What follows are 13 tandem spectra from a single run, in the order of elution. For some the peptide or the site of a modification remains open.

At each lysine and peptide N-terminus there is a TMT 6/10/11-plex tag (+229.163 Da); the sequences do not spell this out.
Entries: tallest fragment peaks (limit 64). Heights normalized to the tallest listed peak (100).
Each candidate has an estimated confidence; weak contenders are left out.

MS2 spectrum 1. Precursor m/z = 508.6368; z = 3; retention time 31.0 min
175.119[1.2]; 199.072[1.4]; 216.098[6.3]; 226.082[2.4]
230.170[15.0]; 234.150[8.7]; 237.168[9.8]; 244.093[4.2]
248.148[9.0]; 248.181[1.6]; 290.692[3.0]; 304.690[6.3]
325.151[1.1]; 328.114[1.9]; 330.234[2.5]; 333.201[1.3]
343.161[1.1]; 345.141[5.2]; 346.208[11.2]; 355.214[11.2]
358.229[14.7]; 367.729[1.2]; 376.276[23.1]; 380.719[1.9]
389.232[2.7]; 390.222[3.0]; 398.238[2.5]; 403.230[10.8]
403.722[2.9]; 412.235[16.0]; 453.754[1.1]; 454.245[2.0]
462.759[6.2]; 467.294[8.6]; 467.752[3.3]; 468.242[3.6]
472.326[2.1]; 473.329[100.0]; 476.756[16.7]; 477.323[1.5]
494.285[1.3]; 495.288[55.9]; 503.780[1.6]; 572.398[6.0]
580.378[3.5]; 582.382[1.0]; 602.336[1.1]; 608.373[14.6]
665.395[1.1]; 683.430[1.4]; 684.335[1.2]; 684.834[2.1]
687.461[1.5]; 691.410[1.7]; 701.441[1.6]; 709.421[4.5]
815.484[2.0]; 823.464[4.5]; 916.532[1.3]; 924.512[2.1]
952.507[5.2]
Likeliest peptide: QHITNEVPK
Confidence: almost certain, 99%
Formula: C62[13C]8H116N16[15N]2O19; Intensity explained: 88%; Organism: Drosophila melanogaster
Matched peaks: 473.329 [y2] | 495.288 [b2] | 376.276 [y1] | 476.756 [b6^2] | 412.235 [b5^2] | 230.170 [intact tag] | 358.229 [b1] | 608.373 [b3] | 355.214 [b4^2] | 346.208 [b4-H2O^2] | 403.230 [b5-H2O^2] | 237.168 [y2^2] | 248.148 [b2^2] | 467.294 [a2] | 304.690 [b3^2] | 216.098 [internal TN] | 572.398 [y3] | 952.507 [b6] | 345.141 [internal TNE] | 709.421 [b4] | 823.464 [b5] | 244.093 [internal NE] | 468.242 [b6-NH3^2] | 580.378 [a3] | 467.752 [b6-H2O^2] | 403.722 [b5-NH3^2] | 330.234 [a1] | 226.082 [internal NE-H2O] | 924.512 [a6] | 815.484 [y5] | 691.410 [b4-H2O] | 701.441 [y4] | 683.430 [y4-H2O] | 916.532 [y6] | 325.151 [internal NEV-H2O] | 343.161 [internal NEV]

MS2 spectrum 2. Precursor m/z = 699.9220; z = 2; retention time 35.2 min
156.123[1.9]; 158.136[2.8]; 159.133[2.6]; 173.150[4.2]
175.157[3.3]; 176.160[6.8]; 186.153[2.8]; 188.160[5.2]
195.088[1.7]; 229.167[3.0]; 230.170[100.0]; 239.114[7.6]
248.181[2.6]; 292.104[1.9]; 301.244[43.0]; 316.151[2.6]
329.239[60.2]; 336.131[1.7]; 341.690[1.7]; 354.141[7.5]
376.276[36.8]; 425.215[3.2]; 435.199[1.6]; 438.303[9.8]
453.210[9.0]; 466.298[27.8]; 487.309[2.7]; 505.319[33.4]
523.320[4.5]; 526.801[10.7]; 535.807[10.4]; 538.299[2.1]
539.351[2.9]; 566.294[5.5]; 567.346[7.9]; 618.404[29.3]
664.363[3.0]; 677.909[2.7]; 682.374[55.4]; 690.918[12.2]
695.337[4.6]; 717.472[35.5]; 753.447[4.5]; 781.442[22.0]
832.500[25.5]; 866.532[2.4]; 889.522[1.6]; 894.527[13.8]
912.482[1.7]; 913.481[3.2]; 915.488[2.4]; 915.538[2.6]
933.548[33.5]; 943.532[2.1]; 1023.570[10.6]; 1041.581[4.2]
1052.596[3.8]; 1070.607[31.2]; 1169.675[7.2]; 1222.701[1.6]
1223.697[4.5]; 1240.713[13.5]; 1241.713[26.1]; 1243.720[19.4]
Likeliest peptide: VHTDVIEK
Confidence: almost certain, 99%
Formula: C57[13C]8H109N13[15N]2O18; Intensity explained: 81%; Organism: Drosophila melanogaster
Matched peaks: 230.170 [intact tag] | 329.239 [b1] | 682.374 [b4] | 301.244 [a1] | 376.276 [y1] | 717.472 [y4] | 933.548 [y6] | 505.319 [y2] | 1070.607 [y7] | 618.404 [y3] | 466.298 [b2] | 832.500 [y5] | 781.442 [b5] | 894.527 [b6] | 690.918 [precursor-H2O^2] | 526.801 [y7-H2O^2] | 1023.570 [b7] | 535.807 [y7^2] | 438.303 [a2] | 453.210 [internal HTDV] | 567.346 [b3] | 239.114 [internal HT] | 354.141 [internal HTD] | 753.447 [a5] | 1052.596 [y7-H2O] | 664.363 [b4-H2O] | 539.351 [a3] | 487.309 [y2-H2O] | 316.151 [internal TDV] | 915.538 [y6-H2O] | 866.532 [a6] | 336.131 [internal HTD-H2O] | 341.690 [b4^2]

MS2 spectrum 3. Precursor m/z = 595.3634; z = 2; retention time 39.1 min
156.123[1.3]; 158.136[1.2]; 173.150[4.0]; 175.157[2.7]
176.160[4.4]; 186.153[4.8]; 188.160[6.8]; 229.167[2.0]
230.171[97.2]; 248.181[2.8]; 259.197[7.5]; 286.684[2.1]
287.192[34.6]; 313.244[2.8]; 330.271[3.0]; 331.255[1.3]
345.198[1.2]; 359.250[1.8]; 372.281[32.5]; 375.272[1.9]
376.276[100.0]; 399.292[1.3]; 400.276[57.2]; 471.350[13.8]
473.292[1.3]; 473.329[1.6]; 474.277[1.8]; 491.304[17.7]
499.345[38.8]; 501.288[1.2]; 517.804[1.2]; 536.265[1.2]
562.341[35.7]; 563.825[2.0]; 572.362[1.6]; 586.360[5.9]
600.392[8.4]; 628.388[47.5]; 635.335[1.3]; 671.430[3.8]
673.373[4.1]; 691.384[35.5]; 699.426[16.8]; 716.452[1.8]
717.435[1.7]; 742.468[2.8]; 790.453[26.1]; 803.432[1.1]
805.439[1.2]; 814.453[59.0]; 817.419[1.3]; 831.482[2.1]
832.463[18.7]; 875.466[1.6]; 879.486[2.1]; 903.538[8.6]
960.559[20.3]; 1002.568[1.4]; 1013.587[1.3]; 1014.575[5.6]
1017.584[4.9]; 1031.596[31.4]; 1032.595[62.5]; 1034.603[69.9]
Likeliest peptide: GLVEADK
Confidence: almost certain, 99%
Formula: C47[13C]8H94N10[15N]2O16; Intensity explained: 70%
Matched peaks: 376.276 [y1] | 230.171 [intact tag] | 814.453 [b6] | 400.276 [b2] | 628.388 [b4] | 499.345 [b3] | 562.341 [y3] | 691.384 [y4] | 287.192 [b1] | 372.281 [a2] | 790.453 [y5] | 491.304 [y2] | 699.426 [b5] | 471.350 [a3] | 903.538 [y6] | 600.392 [a4] | 259.197 [a1] | 586.360 [precursor-H2O^2] | 673.373 [y4-H2O] | 671.430 [a5] | 474.277 [y2-NH3] | 359.250 [y1-NH3] | 473.292 [y2-H2O]

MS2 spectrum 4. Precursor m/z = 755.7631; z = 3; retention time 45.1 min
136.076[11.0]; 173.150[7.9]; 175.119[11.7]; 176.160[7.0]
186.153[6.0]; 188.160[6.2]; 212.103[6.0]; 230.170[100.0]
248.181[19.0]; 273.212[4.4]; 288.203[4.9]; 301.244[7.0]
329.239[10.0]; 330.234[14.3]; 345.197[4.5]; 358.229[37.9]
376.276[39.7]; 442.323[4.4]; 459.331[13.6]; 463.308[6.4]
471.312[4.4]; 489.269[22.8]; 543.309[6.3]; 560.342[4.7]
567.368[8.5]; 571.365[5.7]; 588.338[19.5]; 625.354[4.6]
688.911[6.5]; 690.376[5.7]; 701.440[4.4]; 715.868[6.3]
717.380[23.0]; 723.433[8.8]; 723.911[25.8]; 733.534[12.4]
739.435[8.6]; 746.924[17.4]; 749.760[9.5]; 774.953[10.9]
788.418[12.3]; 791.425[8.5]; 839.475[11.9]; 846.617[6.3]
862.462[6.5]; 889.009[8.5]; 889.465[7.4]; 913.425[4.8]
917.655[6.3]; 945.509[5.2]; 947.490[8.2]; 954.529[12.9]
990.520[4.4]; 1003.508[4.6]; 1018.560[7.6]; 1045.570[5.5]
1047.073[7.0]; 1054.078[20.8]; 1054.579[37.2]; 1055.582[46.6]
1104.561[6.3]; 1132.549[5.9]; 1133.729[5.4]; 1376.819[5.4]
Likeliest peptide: QMVEATGGESEALKK
Confidence: almost certain, 99%
Formula: C89[13C]12H172N21[15N]3O31S; Intensity explained: 54%
Matched peaks: 230.170 [intact tag] | 376.276 [y1] | 358.229 [b1] | 717.380 [b4] | 489.269 [b2] | 588.338 [b3] | 330.234 [a1] | 459.331 [y4^2] | 954.529 [y14^2] | 733.534 [y2] | 788.418 [b5] | 839.475 [y12^2] | 774.953 [y11^2] | 749.760 [precursor-H2O^3] | 739.435 [y10^2] | 567.368 [y6^2] | 889.009 [y13^2] | 889.465 [b6] | 688.911 [y9^2] | 846.617 [y3] | 1104.561 [a9] | 917.655 [y4] | 1132.549 [b9] | 1133.729 [y6] | 1376.819 [y9] | 945.509 [b14^2] | 560.342 [a3] | 1003.508 [b8]

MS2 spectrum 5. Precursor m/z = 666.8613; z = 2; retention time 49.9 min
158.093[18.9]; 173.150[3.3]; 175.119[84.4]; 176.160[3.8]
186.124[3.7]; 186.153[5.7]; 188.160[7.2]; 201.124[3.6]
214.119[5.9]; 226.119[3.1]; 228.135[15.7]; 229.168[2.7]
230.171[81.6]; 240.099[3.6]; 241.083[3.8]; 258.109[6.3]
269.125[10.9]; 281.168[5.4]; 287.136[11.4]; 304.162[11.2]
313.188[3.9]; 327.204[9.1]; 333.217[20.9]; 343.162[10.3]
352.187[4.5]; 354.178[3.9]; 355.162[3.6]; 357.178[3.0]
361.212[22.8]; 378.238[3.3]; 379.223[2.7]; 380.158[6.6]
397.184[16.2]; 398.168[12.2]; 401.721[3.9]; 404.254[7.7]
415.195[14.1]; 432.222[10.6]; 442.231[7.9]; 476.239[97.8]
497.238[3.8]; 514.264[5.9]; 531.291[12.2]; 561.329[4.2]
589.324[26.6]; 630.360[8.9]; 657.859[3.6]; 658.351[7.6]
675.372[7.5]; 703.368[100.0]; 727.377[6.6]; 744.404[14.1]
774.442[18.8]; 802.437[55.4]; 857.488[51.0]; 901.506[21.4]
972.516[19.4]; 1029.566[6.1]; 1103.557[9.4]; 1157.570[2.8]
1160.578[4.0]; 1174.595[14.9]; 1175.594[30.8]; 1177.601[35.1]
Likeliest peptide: MDINVVQER
Confidence: almost certain, 99%
Formula: C53[13C]4H98N15[15N]O18S; Intensity explained: 79%
Matched peaks: 703.368 [b4] | 476.239 [b2] | 175.119 [y1] | 230.171 [intact tag] | 802.437 [b5] | 857.488 [y7] | 589.324 [b3] | 361.212 [b1] | 901.506 [b6] | 333.217 [a1] | 972.516 [y8] | 158.093 [y1-NH3] | 774.442 [a5] | 228.135 [internal IN] | 744.404 [y6] | 415.195 [y3-NH3] | 531.291 [y4] | 287.136 [y2-NH3] | 304.162 [y2] | 432.222 [y3] | 343.162 [internal DIN] | 327.204 [internal INV] | 630.360 [y5] | 442.231 [internal DINV] | 658.351 [precursor-NH3^2] | 675.372 [a4] | 727.377 [y6-NH3] | 258.109 [internal QE] | 1029.566 [b7] | 214.119 [internal NV] | 514.264 [y4-NH3] | 561.329 [a3] | 313.188 [internal NVV] | 186.124 [internal NV-CO] | 240.099 [internal QE-H2O] | 657.859 [precursor-H2O^2] | 357.178 [internal VQE]

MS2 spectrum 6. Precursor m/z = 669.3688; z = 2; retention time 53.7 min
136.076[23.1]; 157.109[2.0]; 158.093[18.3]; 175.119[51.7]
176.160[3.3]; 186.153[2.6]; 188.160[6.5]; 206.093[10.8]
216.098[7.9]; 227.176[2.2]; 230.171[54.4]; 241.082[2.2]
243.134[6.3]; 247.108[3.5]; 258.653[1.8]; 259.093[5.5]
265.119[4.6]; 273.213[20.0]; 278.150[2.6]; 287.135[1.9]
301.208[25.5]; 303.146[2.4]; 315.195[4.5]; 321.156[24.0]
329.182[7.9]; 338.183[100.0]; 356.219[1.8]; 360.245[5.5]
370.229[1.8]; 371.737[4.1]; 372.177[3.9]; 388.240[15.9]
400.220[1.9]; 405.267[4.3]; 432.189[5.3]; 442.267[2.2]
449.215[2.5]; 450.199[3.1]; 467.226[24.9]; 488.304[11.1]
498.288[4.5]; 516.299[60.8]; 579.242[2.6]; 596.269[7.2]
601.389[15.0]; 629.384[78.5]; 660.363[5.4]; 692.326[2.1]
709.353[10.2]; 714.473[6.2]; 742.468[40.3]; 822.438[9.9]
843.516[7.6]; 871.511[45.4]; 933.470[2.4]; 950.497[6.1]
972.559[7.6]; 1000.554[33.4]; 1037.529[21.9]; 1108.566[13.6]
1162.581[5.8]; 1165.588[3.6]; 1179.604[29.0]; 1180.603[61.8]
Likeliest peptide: ASQLLEEYR
Confidence: almost certain, 99%
Formula: C56[13C]4H97N14[15N]O19; Intensity explained: 82%; Organism: Drosophila melanogaster
Matched peaks: 338.183 [y2] | 629.384 [b4] | 516.299 [b3] | 230.171 [intact tag] | 175.119 [y1] | 871.511 [b6] | 742.468 [b5] | 1000.554 [b7] | 301.208 [b1] | 467.226 [y3] | 321.156 [y2-NH3] | 136.076 [Y immonium] | 1037.529 [y8] | 273.213 [a1] | 158.093 [y1-NH3] | 388.240 [b2] | 601.389 [a4] | 488.304 [a3] | 709.353 [y5] | 822.438 [y6] | 216.098 [internal SQ] | 329.182 [internal SQL] | 843.516 [a6] | 972.559 [a7] | 596.269 [y4] | 243.134 [internal LE] | 714.473 [a5] | 950.497 [y7] | 259.093 [internal EE] | 360.245 [a2] | 660.363 [precursor-H2O^2] | 498.288 [b3-H2O] | 372.177 [internal LEE] | 450.199 [y3-NH3] | 579.242 [y4-NH3] | 449.215 [y3-H2O] | 933.470 [y7-NH3] | 227.176 [internal LL] | 241.082 [internal EE-H2O] | 442.267 [internal SQLL] | 692.326 [y5-NH3] | 157.109 [y1-H2O] | 356.219 [internal LLE] | 370.229 [b2-H2O]

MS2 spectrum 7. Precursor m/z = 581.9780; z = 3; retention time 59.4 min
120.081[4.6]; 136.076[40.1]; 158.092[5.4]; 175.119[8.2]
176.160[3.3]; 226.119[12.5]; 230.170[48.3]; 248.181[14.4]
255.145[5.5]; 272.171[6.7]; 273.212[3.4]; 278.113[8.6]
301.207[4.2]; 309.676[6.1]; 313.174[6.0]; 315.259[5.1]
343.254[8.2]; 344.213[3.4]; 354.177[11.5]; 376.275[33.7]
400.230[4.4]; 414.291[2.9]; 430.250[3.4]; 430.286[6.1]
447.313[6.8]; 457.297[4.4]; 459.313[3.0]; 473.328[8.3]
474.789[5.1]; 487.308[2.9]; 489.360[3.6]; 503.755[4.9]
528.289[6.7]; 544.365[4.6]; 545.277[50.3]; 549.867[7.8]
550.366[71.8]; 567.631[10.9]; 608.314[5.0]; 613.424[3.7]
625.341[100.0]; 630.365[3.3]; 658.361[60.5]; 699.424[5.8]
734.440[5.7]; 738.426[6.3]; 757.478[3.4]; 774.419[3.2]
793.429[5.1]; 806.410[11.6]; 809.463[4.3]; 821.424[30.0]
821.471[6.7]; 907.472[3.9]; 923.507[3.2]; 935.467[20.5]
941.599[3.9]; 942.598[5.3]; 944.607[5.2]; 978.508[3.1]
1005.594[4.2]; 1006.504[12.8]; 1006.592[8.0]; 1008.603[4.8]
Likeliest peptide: AEDLYNAIPQQPR
Confidence: almost certain, 99%
Formula: C74[13C]4H123N20[15N]O24; Intensity explained: 62%; Organism: Drosophila melanogaster
Matched peaks: 625.341 [y5] | 658.361 [b4] | 545.277 [b3] | 230.170 [intact tag] | 136.076 [Y immonium] | 821.424 [b5] | 935.467 [b6] | 1006.504 [b7] | 226.119 [internal PQ] | 354.177 [internal PQQ] | 278.113 [internal YN] | 175.119 [y1] | 272.171 [y2] | 528.289 [y4] | 738.426 [y6] | 313.174 [y5^2] | 255.145 [y2-NH3] | 158.092 [y1-NH3] | 793.429 [a5] | 608.314 [y5-NH3] | 400.230 [y3] | 809.463 [y7] | 301.207 [b1] | 907.472 [a6] | 273.212 [a1] | 430.250 [b2] | 630.365 [a4] | 923.507 [y8] | 978.508 [a7]

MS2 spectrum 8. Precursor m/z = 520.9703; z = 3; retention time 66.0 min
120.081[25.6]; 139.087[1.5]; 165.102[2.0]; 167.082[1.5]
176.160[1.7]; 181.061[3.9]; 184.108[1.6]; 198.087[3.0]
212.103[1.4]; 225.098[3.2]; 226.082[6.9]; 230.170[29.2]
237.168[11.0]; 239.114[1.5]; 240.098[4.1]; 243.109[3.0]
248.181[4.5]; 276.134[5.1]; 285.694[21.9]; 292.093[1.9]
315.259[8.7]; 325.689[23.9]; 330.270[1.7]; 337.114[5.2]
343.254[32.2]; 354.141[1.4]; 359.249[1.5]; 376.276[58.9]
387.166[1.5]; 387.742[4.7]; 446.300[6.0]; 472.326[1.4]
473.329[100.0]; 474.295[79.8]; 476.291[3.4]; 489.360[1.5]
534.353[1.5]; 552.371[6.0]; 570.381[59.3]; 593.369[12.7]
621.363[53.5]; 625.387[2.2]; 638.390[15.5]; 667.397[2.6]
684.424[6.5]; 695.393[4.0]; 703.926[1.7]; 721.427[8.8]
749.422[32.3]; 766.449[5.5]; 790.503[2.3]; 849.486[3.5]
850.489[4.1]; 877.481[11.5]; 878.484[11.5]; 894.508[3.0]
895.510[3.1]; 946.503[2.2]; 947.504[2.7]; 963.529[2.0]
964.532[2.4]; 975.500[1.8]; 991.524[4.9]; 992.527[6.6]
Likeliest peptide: LMFQQNPPK
Confidence: almost certain, 99%
Formula: C66[13C]8H119N15[15N]2O17S; Intensity explained: 82%
Matched peaks: 473.329 [y2] | 474.295 [b2] | 570.381 [y3] | 376.276 [y1] | 621.363 [b3] | 749.422 [b4] | 343.254 [b1] | 230.170 [intact tag] | 120.081 [F immonium] | 285.694 [y3^2] | 593.369 [a3] | 878.484 [b5 iso1] | 877.481 [b5] | 237.168 [y2^2] | 721.427 [a4] | 315.259 [a1] | 684.424 [y4] | 446.300 [a2] | 552.371 [y3-H2O] | 276.134 [internal FQ] | 991.524 [b6] | 849.486 [a5] | 243.109 [internal QN] | 667.397 [y4-NH3] | 964.532 [a6 iso1] | 963.529 [a6] | 184.108 [internal NP-CO] | 359.249 [y1-NH3] | 212.103 [internal NP]

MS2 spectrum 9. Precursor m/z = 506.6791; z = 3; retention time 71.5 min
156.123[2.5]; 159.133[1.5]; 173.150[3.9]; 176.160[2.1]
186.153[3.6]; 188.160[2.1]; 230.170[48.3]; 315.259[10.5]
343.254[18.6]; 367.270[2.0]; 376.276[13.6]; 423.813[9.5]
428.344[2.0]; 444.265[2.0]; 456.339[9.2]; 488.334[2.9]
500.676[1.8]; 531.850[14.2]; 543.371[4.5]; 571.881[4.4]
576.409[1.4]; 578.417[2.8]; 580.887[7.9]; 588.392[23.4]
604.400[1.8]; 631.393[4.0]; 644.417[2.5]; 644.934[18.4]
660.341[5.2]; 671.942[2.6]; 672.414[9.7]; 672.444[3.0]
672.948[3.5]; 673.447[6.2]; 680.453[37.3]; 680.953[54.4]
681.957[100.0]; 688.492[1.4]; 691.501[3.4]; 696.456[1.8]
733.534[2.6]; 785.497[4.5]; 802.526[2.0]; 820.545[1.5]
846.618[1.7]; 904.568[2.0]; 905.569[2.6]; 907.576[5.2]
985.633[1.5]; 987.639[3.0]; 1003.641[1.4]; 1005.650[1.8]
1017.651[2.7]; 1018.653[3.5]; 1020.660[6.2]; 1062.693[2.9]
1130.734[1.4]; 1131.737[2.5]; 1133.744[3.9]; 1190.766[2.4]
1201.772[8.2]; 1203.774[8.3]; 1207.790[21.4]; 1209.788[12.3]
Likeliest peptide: LLSELKK
Confidence: more likely than not, 80%
Other contenders: IISEIKK (less likely, 15%)
These differ only by I and L, which have the same mass.
Matched peaks (best match): 230.170 [intact tag] | 588.392 [y6^2] | 343.254 [b1] | 531.850 [y5^2] | 376.276 [y1] | 315.259 [a1] | 672.414 [b4] | 423.813 [y3^2] | 456.339 [b2] | 543.371 [b3] | 785.497 [b5] | 571.881 [b6^2] | 1062.693 [y5] | 488.334 [y4^2] | 733.534 [y2] | 644.417 [a4] | 367.270 [y2^2] | 428.344 [a2] | 500.676 [precursor-H2O^3] | 846.618 [y3]

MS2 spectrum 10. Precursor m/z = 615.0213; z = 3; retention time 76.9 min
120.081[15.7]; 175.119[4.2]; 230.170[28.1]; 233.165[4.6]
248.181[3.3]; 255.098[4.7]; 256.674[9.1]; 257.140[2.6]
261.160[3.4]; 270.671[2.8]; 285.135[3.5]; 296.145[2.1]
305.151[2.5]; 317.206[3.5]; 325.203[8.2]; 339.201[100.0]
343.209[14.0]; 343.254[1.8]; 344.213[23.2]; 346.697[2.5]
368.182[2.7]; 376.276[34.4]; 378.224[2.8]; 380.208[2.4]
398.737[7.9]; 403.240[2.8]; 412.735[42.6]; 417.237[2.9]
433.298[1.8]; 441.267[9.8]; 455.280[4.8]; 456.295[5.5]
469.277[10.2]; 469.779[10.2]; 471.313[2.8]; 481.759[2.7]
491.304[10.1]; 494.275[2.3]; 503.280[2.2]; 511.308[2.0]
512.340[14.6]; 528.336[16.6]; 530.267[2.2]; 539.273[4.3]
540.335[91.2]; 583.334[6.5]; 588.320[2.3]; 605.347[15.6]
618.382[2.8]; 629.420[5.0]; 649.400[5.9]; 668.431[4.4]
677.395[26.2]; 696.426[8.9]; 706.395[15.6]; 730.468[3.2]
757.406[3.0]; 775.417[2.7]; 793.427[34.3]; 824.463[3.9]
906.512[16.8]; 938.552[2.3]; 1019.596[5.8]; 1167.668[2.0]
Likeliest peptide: NPVHFLLSTNDK
Confidence: almost certain, 99%
Formula: C78[13C]8H137N19[15N]2O23; Intensity explained: 76%
Matched peaks: 339.201 [b4^2] | 540.335 [b3] | 412.735 [b5^2] | 376.276 [y1] | 793.427 [y5] | 230.170 [intact tag] | 677.395 [b4] | 344.213 [b1] | 906.512 [y6] | 120.081 [F immonium] | 605.347 [y3] | 706.395 [y4] | 512.340 [a3] | 469.779 [b6^2 iso1] | 469.277 [b6^2] | 491.304 [y2] | 441.267 [b2] | 649.400 [a4] | 1019.596 [y7] | 233.165 [internal FL-CO] | 824.463 [b5] | 285.135 [internal HF] | 261.160 [internal FL] | 775.417 [y5-H2O] | 257.140 [internal HF-CO] | 588.320 [y3-NH3]

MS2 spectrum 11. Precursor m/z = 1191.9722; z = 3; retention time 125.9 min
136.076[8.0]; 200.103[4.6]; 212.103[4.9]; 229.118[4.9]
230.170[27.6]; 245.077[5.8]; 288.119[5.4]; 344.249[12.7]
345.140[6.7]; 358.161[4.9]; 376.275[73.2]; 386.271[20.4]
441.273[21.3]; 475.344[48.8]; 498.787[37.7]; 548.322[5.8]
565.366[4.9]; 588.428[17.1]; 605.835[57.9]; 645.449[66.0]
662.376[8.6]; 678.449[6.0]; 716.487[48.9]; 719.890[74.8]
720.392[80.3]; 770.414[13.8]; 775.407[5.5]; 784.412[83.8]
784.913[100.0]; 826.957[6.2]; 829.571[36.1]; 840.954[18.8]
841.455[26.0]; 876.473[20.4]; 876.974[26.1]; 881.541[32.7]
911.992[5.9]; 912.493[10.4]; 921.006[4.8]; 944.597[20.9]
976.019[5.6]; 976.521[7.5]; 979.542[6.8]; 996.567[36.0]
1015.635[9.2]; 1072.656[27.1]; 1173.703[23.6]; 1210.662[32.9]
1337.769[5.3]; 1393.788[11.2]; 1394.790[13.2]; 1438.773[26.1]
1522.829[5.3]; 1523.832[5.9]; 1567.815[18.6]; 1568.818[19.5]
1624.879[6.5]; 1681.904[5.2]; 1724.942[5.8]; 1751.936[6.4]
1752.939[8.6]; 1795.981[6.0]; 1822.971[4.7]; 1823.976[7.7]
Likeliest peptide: RPVLADDVDLDEIAAQTEGYTGADLAGLVK
Confidence: almost certain, 99%
Formula: C151[13C]8H259N37[15N]2O53; Intensity explained: 95%; Organism: Drosophila melanogaster
Matched peaks: 784.913 [b12^2 iso1] | 784.412 [b12^2] | 720.392 [b11^2 iso1] | 719.890 [b11^2] | 376.275 [y1] | 645.449 [y4] | 605.835 [b9^2] | 716.487 [y5] | 475.344 [y2] | 498.787 [b7^2] | 829.571 [y6] | 996.567 [b7] | 1210.662 [b9] | 881.541 [b6] | 230.170 [intact tag] | 1072.656 [y9] | 1438.773 [b11] | 876.974 [b14^2 iso1] | 841.455 [b13^2 iso1] | 1173.703 [y10] | 441.273 [b6^2] | 944.597 [y7] | 386.271 [b1] | 876.473 [b14^2] | 1568.818 [b12 iso1] | 840.954 [b13^2] | 1567.815 [b12] | 588.428 [y3] | 1394.790 [y12 iso1] | 1393.788 [y12] | 912.493 [b15^2 iso1] | 1015.635 [y8] | 1752.939 [b14 iso1] | 662.376 [b10^2] | 136.076 [Y immonium] | 1823.976 [b15 iso1] | 976.521 [b16^2 iso1] | 979.542 [b7-NH3] | 345.140 [internal TGAD] | 1751.936 [b14] | 678.449 [b4-NH3] | 911.992 [b15^2] | 1523.832 [y13 iso1] | 245.077 [internal DE] | 548.322 [b8^2] | 976.019 [b16^2] | 775.407 [b12-H2O^2] | 288.119 [internal TEG] | 1522.829 [y13] | 358.161 [internal LDE] | 229.118 [internal DL] | 565.366 [b3-NH3] | 1822.971 [b15] | 200.103 [internal AQ]

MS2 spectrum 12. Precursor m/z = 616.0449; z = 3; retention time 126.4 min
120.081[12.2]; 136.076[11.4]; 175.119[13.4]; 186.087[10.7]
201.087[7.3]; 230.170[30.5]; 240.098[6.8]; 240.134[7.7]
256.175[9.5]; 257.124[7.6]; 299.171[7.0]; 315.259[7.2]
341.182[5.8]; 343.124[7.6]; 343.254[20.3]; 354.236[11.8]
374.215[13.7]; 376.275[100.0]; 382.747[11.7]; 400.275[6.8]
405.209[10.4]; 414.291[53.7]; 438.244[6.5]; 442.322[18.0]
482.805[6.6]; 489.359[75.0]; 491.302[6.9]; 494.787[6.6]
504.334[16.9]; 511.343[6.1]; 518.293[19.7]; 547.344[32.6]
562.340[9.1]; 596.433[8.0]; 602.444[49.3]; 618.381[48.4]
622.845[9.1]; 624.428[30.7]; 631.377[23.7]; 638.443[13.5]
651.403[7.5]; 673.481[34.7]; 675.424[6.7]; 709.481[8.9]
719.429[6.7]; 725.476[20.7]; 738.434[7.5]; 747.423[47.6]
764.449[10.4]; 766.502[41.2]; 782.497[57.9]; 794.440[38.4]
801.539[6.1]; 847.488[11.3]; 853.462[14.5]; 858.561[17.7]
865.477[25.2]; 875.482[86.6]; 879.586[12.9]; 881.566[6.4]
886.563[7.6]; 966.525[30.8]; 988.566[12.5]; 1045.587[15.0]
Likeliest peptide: LGFAEQLGQALIK
Confidence: almost certain, 99%
Formula: C80[13C]8H146N18[15N]2O22; Intensity explained: 50%; Organism: Drosophila melanogaster
Matched peaks: 376.275 [y1] | 875.482 [b6] | 489.359 [y2] | 602.444 [y3] | 618.381 [b4] | 747.423 [b5] | 673.481 [y4] | 547.344 [b3] | 230.170 [intact tag] | 343.254 [b1] | 858.561 [y6] | 1045.587 [b8] | 988.566 [b7] | 120.081 [F immonium] | 847.488 [a6] | 186.087 [internal GQ] | 257.124 [internal GQA] | 201.087 [internal AE] | 315.259 [a1] | 299.171 [internal QLG] | 400.275 [b2] | 719.429 [a5] | 801.539 [y5]

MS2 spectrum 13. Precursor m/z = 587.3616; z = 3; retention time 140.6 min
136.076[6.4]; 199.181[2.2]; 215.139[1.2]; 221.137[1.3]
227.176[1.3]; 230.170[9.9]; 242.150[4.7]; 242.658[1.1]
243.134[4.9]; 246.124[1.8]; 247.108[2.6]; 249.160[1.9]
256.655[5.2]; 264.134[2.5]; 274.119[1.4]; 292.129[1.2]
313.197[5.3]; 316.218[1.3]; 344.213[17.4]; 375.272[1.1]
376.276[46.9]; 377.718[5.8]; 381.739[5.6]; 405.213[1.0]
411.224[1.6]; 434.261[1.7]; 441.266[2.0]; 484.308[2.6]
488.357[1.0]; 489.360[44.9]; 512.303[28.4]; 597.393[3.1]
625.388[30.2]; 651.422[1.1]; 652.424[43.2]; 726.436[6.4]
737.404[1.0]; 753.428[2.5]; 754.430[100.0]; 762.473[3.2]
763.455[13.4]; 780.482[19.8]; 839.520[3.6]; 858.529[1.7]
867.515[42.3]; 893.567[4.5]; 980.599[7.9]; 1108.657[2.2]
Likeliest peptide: NPALELLQYIK
Confidence: almost certain, 99%
Formula: C77[13C]8H140N16[15N]2O21; Intensity explained: 92%; Organism: Drosophila melanogaster
Matched peaks: 754.430 [b5] | 376.276 [y1] | 489.360 [y2] | 652.424 [y3] | 867.515 [b6] | 625.388 [b4] | 512.303 [b3] | 780.482 [y4] | 344.213 [b1] | 763.455 [y4-NH3] | 230.170 [intact tag] | 980.599 [b7] | 726.436 [a5] | 136.076 [Y immonium] | 243.134 [internal LE] | 242.150 [internal LQ] | 893.567 [y5] | 839.520 [a6] | 762.473 [y4-H2O] | 597.393 [a4] | 484.308 [a3] | 264.134 [internal QY-CO] | 1108.657 [b8] | 199.181 [internal LL-CO] | 441.266 [b2] | 411.224 [internal PALE] | 316.218 [a1] | 227.176 [internal LL] | 292.129 [internal QY] | 215.139 [internal LE-CO] | 405.213 [internal LQY] | 737.404 [b5-NH3]

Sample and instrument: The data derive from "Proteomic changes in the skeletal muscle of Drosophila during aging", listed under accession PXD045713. organism=Drosophila melanogaster. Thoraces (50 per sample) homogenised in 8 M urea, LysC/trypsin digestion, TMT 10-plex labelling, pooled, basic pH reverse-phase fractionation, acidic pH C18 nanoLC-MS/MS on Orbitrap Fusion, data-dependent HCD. Experimental condition: run type: fraction series; strain: w1118; material: thorax (skeletal muscle), male; mixed conditions: age 1 week and 8 weeks; fraction: 14. The protease here was trypsin. Fragment spectra were generated by HCD and measured on Orbitrap Fusion.